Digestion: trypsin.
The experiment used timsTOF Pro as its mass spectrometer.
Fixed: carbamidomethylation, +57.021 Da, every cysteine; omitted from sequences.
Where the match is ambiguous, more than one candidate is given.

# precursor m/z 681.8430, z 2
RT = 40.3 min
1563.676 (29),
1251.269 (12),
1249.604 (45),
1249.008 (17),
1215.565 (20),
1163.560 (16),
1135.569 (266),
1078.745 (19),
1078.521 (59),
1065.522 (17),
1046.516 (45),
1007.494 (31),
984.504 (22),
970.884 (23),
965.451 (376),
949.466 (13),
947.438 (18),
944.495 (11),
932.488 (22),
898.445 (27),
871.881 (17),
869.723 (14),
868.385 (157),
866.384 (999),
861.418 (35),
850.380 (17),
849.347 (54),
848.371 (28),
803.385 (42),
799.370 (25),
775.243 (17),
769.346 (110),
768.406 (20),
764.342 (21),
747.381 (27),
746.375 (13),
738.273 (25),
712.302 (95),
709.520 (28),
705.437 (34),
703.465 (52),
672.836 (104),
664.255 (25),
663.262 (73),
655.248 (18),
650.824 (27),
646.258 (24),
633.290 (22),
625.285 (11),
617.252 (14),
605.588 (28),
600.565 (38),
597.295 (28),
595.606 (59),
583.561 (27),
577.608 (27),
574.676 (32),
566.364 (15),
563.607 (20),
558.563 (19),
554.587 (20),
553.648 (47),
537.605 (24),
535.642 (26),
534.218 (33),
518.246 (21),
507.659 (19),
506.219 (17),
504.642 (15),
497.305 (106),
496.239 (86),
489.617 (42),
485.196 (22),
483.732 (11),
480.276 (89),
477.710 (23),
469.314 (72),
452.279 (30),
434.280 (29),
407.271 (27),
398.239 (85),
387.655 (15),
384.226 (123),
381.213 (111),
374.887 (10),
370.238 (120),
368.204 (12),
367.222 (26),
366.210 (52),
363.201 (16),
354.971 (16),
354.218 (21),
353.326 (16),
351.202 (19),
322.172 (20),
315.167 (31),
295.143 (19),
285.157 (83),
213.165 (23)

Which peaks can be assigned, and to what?
y(4) 496.239, y(5) +E 625.285, y(6) +S 712.302, y(7) +G 769.346, y(8) +P 866.384, y(9) +V 965.451, y(10) +L 1078.521, y(11) +G 1135.569, y(12) +N 1249.604, b(3) +LNG 285.157, b(4) +L 398.239, b(5) +V 497.305, y(3)-H2O 315.167, y(8)-H2O 848.371, y(8)-NH3 849.347, y(9)-H2O 947.438, b(4)-NH3 381.213, b(5)-NH3 480.276, a(5) 469.314, p-H2O++ 672.836, int NGLV 384.226, int PGSEY 534.218, int PGSEYE 663.262

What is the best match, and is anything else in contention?
LNGLVPGSEYEGK (0.99)

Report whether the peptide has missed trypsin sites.
Missed cleavages: none.

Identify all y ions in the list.
y4, y5, y6, y7, y8, y9, y10, y11 and y12.